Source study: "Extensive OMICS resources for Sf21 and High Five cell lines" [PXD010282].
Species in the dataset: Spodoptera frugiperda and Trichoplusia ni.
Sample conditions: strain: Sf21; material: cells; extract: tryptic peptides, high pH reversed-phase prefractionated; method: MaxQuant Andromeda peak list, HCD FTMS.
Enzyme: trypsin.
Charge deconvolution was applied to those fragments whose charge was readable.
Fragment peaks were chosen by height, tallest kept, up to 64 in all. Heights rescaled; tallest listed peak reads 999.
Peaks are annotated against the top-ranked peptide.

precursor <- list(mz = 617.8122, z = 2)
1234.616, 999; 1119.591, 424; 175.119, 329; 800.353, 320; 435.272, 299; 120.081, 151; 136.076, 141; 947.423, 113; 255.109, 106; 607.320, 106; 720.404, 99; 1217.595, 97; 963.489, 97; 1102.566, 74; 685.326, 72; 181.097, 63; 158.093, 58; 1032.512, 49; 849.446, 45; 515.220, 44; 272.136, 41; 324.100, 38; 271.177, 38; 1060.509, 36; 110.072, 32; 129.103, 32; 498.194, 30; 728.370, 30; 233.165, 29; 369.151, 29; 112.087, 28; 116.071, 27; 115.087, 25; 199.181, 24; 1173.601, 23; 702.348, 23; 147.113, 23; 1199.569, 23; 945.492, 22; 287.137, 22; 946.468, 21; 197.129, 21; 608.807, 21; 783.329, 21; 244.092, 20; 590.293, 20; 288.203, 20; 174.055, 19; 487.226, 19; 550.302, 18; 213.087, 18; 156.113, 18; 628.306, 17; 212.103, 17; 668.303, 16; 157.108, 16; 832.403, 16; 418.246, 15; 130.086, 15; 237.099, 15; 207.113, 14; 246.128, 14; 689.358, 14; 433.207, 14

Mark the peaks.
175.119 y1 | 288.203 y2 | 435.272 y3 | 550.302 y4 | 607.320 y5 | 720.404 y6 | 849.446 y7 | 963.489 y8 | 1119.591 y9 | 272.136 b2 | 515.220 b4 | 628.306 b5 | 685.326 b6 | 800.353 b7 | 947.423 b8 | 1060.509 b9 | 157.108 y1-H2O | 158.093 y1-NH3 | 271.177 y2-NH3 | 418.246 y3-NH3 | 590.293 y5-NH3 | 946.468 y8-NH3 | 1102.566 y9-NH3 | 255.109 b2-NH3 | 369.151 b3-NH3 | 498.194 b4-NH3 | 668.303 b6-NH3 | 783.329 b7-NH3 | 487.226 a4 | 1032.512 a9 | 608.807 p-H2O++ | 1234.616 p | 244.092 internal-NE | 433.207 internal-LGDF | 112.087 imm(R-NH3) | 120.081 imm(F)

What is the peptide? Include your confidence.
DRNELGDFIR
ID confidence: high
Alternative assignments: nothing close

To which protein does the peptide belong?
Dynein heavy chain, cytoplasmic (LOC118274050, A0A9R0EEP0, Spodoptera frugiperda), residues 2518 to 2527; number of other genes with the same peptide: 3.

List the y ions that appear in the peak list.
y1, y2, y3, y4, y5, y6, y7, y8 and y9.

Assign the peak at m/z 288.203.
The annotation at m/z 288.203 is y2, which stands for the last 2 residues (IR), charge 1+.

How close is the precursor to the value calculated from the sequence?
We calculate m/z 617.8124, so the error is -0.3 ppm.